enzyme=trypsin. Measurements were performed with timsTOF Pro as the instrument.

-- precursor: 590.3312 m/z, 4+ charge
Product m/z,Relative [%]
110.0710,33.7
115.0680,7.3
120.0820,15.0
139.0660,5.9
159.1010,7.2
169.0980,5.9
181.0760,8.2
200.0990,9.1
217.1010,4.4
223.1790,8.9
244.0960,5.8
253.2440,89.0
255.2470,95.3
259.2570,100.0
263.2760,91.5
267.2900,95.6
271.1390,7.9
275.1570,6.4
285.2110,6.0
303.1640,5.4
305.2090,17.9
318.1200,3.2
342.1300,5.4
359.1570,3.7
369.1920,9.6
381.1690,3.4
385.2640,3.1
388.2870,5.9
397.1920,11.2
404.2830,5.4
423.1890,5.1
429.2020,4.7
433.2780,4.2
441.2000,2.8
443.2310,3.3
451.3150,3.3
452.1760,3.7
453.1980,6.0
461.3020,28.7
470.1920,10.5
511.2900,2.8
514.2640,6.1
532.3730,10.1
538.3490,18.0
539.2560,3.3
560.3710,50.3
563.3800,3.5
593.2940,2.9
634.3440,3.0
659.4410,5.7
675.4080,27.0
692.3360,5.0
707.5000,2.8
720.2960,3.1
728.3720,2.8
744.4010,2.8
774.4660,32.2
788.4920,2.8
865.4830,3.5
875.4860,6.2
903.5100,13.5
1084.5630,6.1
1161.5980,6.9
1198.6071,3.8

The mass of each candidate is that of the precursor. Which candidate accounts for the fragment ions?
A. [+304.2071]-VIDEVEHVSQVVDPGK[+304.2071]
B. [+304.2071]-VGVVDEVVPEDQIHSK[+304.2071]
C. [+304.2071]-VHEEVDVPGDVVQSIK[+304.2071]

B, sequence [+304.2071]-VGVVDEVVPEDQIHSK[+304.2071]. Match counts for b and y ions: 2 for A, 10 for B and 2 for C.

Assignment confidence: confident, 99%
Fragment annotation: 560.3710 is b3; 110.0710 is Imm-H; 774.4660 is b5; 461.3020 is b2; 675.4080 is y3; 538.3490 is y2; 903.5100 is b6; 532.3730 is a3; 659.4410 is b4; 342.1300 is PED internal; 404.2830 is b1; 451.3150 is y1; 788.4920 is y4; 441.2000 is VPED internal